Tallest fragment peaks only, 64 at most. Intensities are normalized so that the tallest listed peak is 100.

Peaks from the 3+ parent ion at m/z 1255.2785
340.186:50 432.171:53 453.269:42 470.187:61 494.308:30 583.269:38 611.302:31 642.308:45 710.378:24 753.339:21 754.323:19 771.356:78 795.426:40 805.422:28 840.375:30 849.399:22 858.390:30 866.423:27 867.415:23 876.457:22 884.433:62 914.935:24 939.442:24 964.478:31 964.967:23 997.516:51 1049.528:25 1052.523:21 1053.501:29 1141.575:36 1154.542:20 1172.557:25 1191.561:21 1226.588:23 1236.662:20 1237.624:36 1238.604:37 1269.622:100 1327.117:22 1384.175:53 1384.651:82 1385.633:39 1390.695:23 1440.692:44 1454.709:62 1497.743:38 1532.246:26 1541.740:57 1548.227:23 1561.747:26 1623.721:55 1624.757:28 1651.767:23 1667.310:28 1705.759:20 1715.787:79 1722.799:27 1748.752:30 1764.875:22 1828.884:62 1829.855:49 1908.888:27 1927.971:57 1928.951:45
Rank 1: TTNDPIELINDPDVEAVVIC[Propionamide]SPTDQHAGQIM[Oxidation]AAAK (weak, 40%); alternatively something else (weak, 60%)
Precursor neutral mass: 3762.814 Da
What each peak is: int(PIE) 340.186, b4 432.171, int(PIEL) 453.269, int(PDVEAV) 611.302, b6 642.308, b7-H2O 753.339, b7-NH3 754.323, b7 771.356, y8 805.422, y16-H2O^2 849.399, y16^2 858.390, b8-H2O 866.423, b8-NH3 867.415, y9 876.457, b8 884.433, y17^2 914.935, y18^2 964.478, b9 997.516, y20^2 1049.528, y11 1141.575, b11 1226.588, y24-CH4SO^2 1237.624, y12-H2O 1238.604, y24^2 1269.622, y25^2 1327.117, y26^2 1384.175, y27^2 1440.692, y14 1454.709, y15 1541.740, y29^2 1561.747, y16 1715.787, y17-CH4SO 1764.875, y17 1828.884, y18 1927.971

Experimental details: Source species: Ectocarpus siliculosus. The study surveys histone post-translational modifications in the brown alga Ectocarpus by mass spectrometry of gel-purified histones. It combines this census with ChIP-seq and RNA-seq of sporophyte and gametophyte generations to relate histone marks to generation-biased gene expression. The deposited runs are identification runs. Experimental condition: strain: Ec32; material: histones from isolated nuclei; extract: acid-extracted histones, SDS-PAGE gel band, protease digest. The sample was digested using trypsin. Instrument: Q Exactive HF-X (fragmentation by HCD).